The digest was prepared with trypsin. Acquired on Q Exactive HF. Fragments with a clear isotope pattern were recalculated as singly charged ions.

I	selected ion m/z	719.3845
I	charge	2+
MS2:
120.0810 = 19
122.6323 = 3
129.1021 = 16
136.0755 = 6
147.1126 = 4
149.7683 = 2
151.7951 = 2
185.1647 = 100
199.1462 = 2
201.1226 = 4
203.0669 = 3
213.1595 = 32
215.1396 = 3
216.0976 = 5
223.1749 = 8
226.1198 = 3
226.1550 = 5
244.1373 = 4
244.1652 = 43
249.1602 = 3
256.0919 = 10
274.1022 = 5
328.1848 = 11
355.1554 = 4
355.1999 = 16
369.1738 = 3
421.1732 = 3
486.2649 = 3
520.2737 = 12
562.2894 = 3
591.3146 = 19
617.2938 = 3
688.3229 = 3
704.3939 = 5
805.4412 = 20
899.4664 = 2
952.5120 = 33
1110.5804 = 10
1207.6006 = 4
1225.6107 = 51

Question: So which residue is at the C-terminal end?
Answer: Lysine, written K.

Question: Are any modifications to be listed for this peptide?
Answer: None.

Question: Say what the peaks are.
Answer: 147.1126 = y1, 244.1652 = y2, 520.2737 = y4, 591.3146 = y5, 704.3939 = y6, 805.4412 = y7, 952.5120 = y8, 1110.5804 = y10, 1225.6107 = y11, 213.1595 = b2, 328.1848 = b3, 129.1021 = y1-H2O, 226.1550 = y2-H2O, 355.1999 = y3-H2O, 1207.6006 = y11-H2O, 185.1647 = a2, 203.0669 = int(DS), 215.1396 = int(TL), 256.0919 = int(DSA-H2O), 274.1022 = int(DSA), 421.1732 = int(DSAF), 120.0810 = imm. F

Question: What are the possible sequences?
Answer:
* IVDSAFTLAFEPK 99%

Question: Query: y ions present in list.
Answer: y1, y2, y4, y5, y6, y7, y8, y10 and y11.

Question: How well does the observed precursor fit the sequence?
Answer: Using the theoretical m/z of 719.3848, one obtains an error of -0.5 ppm.

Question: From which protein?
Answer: Methionine aminopeptidase 2 (BJF96_g3841, A0A2J8ELI3), residues 224 to 236.